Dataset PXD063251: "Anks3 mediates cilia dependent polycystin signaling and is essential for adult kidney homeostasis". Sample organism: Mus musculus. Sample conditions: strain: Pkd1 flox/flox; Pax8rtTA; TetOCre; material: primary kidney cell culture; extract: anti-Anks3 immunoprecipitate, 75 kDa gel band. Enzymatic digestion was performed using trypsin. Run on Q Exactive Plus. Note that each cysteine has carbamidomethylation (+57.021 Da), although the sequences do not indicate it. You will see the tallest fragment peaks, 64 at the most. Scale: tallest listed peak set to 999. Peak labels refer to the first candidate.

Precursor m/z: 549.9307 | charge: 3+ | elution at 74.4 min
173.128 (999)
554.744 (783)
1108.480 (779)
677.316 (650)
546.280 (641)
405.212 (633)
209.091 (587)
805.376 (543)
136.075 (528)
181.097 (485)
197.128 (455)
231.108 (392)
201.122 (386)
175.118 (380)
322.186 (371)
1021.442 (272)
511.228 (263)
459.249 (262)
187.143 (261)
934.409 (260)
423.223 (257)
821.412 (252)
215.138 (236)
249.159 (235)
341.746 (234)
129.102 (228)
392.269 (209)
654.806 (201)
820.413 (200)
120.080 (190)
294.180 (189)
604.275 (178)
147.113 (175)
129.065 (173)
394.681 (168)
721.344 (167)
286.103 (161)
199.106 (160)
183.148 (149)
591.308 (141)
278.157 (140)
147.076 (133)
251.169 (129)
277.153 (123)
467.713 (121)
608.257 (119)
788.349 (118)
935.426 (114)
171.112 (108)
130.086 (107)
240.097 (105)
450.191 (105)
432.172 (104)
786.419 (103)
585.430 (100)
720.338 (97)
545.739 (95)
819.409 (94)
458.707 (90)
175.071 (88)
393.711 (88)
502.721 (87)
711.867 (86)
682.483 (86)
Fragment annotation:
120.080 → immonium F
147.076 → SS-CO internal
173.128 → TV-CO internal
175.071 → SS internal
175.118 → y1
187.143 → IT-CO internal
197.128 → IT-H2O internal
199.106 → a2
201.122 → TV internal
209.091 → b2-H2O
215.138 → IT internal
322.186 → y2
394.681 → y6-NH3++
423.223 → b4-H2O
432.172 → SSEQ internal
458.707 → y7-H2O++
459.249 → y3
467.713 → y7++
502.721 → y8-NH3++
511.228 → y8++
545.739 → y9-H2O++
546.280 → y4
554.744 → y9++
604.275 → y10++
654.806 → y11++
677.316 → y5
788.349 → y6-NH3
805.376 → y6
934.409 → y7
1021.442 → y8
1108.480 → y9
Proposed peptide: EPITVSSEQMSHFR (99%)
Modified residues: none; Formula: C70H110N20O24S; Calculated monoisotopic mass: 1646.7723 Da; Explained intensity: 62%; Bonds covered: 11 of 13; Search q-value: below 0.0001; From protein: Carbonic anhydrase 2 (Ca2, P00920); Stretches of unproven order: E1-I3